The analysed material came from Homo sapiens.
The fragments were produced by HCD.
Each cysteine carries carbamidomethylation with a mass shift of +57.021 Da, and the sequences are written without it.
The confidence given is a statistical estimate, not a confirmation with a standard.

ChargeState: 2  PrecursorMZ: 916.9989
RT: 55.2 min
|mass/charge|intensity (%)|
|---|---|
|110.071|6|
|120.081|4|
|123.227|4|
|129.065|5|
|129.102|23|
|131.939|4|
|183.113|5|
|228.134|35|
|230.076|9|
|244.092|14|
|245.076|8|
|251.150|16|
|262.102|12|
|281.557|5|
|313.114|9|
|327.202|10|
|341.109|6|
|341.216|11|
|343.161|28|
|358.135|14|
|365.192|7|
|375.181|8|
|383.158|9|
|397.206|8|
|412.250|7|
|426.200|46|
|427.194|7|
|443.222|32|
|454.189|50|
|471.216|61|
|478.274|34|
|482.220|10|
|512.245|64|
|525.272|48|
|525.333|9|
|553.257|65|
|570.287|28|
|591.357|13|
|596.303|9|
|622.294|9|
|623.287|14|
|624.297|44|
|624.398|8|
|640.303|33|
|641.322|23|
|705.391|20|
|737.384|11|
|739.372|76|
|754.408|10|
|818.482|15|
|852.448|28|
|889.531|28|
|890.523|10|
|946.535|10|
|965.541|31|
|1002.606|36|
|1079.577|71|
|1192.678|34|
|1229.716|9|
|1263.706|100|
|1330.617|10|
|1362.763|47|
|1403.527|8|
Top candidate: GADNLVAINLIVQHIQD 90%
Modifications: none; Molecular formula: C80H133N23O26; Mass error: +2.2 ppm; Explained intensity: 73%; Cleavages seen: 14 of 16; Residues whose order the peaks leave open: G1-A2, Q16-D17
Fragment matches: {"imm. H": 110.07, "b2+": 129.07, "internal-NL": 228.13, "internal-DN": 230.08, "b3+": 244.09, "y2-NH3+": 245.08, "internal-HI": 251.15, "y2+": 262.10, "internal-NLV": 327.20, "b4-NH3+": 341.11, "internal-INL": 341.22, "internal-DNL": 343.16, "b4+": 358.14, "internal-VQH": 365.19, "y3+": 375.18, "a5+": 443.22, "b5-NH3+": 454.19, "b5+": 471.22, "internal-IVQH": 478.27, "y4+": 512.25, "b6-NH3+": 553.26, "b6+": 570.29, "y5-H2O+": 622.29, "b7-NH3+": 624.30, "y5+": 640.30, "b7+": 641.32, "b8-NH3+": 737.38, "y6+": 739.37, "b8+": 754.41, "y7+": 852.45, "y8+": 965.54, "y9+": 1079.58, "y10+": 1192.68, "y11+": 1263.71, "y12+": 1362.76}